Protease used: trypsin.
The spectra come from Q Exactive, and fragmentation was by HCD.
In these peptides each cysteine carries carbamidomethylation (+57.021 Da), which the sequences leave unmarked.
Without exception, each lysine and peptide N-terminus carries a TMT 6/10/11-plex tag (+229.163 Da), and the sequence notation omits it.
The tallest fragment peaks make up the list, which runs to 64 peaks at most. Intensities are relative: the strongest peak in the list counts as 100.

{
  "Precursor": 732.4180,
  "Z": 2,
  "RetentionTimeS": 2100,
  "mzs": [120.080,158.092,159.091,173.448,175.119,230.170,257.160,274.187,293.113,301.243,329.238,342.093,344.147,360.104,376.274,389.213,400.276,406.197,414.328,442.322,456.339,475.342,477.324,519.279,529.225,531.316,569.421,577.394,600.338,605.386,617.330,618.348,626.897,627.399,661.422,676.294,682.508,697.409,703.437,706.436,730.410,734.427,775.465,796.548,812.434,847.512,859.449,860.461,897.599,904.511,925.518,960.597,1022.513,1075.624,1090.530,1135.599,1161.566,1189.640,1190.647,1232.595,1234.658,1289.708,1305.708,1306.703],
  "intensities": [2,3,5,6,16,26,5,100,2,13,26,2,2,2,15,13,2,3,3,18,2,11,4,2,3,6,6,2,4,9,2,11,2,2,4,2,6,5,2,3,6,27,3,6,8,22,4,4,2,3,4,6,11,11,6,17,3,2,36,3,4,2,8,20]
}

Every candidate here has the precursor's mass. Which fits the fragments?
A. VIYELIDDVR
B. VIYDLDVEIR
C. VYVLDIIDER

Best fit: A
Matching the b and y ions to the spectrum gives 17 for A, 8 for B and 4 for C.

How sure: very high
Fragment ions:
y1-NH3	158.09
y1	175.12
tag ion	230.17
y2-NH3	257.16
y2	274.19
YE internal	293.11
a1	301.24
b1	329.24
IDD internal	344.15
y3	389.21
IYE internal	406.20
a2	414.33
b2	442.32
IYEL internal	519.28
a3	577.39
b3	605.39
y5	617.33
a4	706.44
y6	730.41
b4	734.43
b5	847.51
y7	859.45
b6	960.60
y8	1022.51
b7	1075.62
y9	1135.60
b8	1190.65
b9	1289.71